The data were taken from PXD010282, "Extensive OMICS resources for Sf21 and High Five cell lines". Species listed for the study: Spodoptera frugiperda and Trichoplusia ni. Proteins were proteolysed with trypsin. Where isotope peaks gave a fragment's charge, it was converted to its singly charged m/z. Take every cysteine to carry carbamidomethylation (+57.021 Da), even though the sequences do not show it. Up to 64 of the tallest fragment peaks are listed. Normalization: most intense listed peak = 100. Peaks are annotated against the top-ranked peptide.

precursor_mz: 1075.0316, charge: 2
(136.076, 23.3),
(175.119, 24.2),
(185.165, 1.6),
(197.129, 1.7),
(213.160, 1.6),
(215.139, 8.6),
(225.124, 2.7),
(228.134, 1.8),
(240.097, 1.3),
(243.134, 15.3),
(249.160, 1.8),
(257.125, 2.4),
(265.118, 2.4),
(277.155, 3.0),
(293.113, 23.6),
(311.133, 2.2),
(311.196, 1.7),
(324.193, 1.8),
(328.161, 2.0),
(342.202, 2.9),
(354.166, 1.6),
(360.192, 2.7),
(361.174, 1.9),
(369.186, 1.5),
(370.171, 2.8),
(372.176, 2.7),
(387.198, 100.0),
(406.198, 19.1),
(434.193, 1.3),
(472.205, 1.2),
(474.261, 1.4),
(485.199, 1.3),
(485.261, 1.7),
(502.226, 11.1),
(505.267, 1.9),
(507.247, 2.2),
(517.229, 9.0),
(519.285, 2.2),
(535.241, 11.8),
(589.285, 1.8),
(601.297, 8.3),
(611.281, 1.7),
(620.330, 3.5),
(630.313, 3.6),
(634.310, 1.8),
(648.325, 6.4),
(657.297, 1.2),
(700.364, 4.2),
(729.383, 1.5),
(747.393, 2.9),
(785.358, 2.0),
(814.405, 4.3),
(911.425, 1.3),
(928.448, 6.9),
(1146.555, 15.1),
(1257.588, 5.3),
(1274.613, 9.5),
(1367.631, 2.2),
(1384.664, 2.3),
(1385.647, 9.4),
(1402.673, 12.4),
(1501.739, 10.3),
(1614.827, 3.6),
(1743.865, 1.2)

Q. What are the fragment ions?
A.
387.20 → y3+
175.12 → y1+
293.11 → int(YE)
136.08 → immonium Y
406.20 → b3+
243.13 → b2+
1146.56 → y10+
1402.67 → y12+
535.24 → b4+
502.23 → y4+
1501.74 → y13+
1274.61 → y11+
1385.65 → y12-NH3+
517.23 → b4-H2O+
215.14 → a2+
601.30 → y5+
928.45 → y8+
648.33 → b5+
1257.59 → y11-NH3+
814.41 → y7+
700.36 → y6+
630.31 → b5-H2O+
1614.83 → y14+
620.33 → a5+
277.16 → int(LY)
342.20 → int(ELV)
747.39 → b6+
370.17 → y3-NH3+
225.12 → b2-H2O+
265.12 → int(YE-CO)
257.13 → int(QQ)
1384.66 → y12-H2O+
507.25 → a4+
519.29 → int(LYEL)
328.16 → int(QQA)
505.27 → int(YELV)
228.13 → int(VQ)
324.19 → int(ELV-H2O)
249.16 → int(LY-CO)
185.17 → int(LV-CO)
213.16 → int(LV)
369.19 → y3-H2O+
729.38 → b6-H2O+
485.20 → y4-NH3+
911.43 → y8-NH3+
1743.87 → y15+

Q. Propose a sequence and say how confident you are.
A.
#1 ELYELVQQAFNNVVDPDR | 0.99

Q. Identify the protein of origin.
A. S-formylglutathione hydrolase (SFRICE_026183, A0A2H1WY20, Spodoptera frugiperda), residues 164 to 181; number of other genes with the same peptide: 1.

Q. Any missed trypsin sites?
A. Missed sites: 0.